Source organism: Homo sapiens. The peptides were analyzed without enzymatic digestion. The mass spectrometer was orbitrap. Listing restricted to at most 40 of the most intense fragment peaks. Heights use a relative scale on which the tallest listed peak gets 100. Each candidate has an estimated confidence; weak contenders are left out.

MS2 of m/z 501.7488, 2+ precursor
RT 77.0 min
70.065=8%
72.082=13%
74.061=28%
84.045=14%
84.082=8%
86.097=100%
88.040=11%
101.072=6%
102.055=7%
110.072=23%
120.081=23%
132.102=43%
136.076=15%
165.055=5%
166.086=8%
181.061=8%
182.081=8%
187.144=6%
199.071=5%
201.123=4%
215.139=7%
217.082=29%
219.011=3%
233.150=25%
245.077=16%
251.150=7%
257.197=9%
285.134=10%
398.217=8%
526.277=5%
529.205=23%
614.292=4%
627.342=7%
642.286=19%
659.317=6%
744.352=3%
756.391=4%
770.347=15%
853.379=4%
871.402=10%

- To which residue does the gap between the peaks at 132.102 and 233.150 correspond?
  A residue mass of 101.048, that of threonine (T), matches the observed gap of 101.048.

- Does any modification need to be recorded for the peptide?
  None.

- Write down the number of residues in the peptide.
  A total of 8 residues.

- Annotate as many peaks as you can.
  immonium T 74.061
immonium E-H2O 84.045
immonium L/I 86.097
a1 88.040
immonium Q 101.072
immonium E 102.055
immonium H 110.072
immonium F 120.081
y1 132.102
y2-H2O 215.139
a2 217.082
y2 233.150
b2 245.077
int. HL 251.150
int. FH 285.134
int. FHL 398.217
int. FHLQ 526.277
b4 529.205
a5 614.292
b5 642.286
b6 770.347
b7-H2O 853.379
b7 871.402

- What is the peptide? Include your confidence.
  DEFHLQTL
Estimated probability: 99%

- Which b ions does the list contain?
  b2, b4, b5, b6 and b7.